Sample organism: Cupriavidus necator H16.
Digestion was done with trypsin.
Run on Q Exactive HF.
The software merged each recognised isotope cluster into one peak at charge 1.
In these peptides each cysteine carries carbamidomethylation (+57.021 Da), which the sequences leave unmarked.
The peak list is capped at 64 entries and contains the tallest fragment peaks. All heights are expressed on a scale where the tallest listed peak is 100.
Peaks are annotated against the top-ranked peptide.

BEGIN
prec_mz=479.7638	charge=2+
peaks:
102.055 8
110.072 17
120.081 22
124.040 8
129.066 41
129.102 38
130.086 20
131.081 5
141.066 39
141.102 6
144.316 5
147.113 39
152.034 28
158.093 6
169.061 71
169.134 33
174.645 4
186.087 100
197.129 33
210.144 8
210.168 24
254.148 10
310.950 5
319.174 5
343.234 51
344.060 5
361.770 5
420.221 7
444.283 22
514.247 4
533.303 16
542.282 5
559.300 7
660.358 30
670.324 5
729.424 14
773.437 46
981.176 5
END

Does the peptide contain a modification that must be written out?
No reportable modification.

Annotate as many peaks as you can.
186.09	b2
169.06	b2-NH3
343.23	y3
773.44	y7
147.11	y1
129.10	y1-H2O
197.13	PV internal
169.13	PV-CO internal
660.36	y6
444.28	y4
130.09	y1-NH3
158.09	a2
542.28	y5-NH3

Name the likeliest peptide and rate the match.
GQLTDTPVK
Confidence in the match: near certain

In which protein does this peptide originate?
peptidylprolyl isomerase (H16_A1514, Q0KBH5), residues 199 to 207.

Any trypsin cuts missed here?
No missed cleavages.

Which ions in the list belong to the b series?
b2.

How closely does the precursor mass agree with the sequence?
Calculated m/z: 479.7638; error: -0.1 ppm.